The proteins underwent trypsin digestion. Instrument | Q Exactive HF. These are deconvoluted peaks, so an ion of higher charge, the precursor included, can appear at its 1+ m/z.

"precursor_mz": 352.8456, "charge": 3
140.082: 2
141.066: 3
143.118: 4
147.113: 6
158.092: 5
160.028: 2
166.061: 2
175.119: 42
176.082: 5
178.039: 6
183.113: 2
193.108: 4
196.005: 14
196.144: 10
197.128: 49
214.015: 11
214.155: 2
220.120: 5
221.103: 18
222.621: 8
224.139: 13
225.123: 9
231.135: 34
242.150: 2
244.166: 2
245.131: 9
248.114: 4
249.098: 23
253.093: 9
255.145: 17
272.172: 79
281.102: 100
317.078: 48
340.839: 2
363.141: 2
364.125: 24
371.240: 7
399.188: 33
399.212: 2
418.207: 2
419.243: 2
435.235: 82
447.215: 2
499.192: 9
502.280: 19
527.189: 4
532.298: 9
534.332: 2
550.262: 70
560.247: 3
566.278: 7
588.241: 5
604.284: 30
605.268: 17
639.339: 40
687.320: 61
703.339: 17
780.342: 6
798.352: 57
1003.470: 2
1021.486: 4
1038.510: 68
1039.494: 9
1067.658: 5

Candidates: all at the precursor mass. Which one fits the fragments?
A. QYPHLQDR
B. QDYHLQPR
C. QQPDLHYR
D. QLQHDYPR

Option D.

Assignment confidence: 0.99
Matched peaks: [(158.092, "y1-NH3"), (175.119, "y1"), (214.155, "a2"), (224.139, "b2-H2O"), (225.123, "b2-NH3"), (242.150, "b2"), (245.131, "b4-H2O++"), (253.093, "internal HD"), (255.145, "y2-NH3"), (272.172, "y2"), (399.188, "y6-H2O++"), (418.207, "y3-NH3"), (435.235, "y3"), (550.262, "y4"), (604.284, "b5-H2O"), (605.268, "b5-NH3"), (687.320, "y5"), (798.352, "y6-NH3")]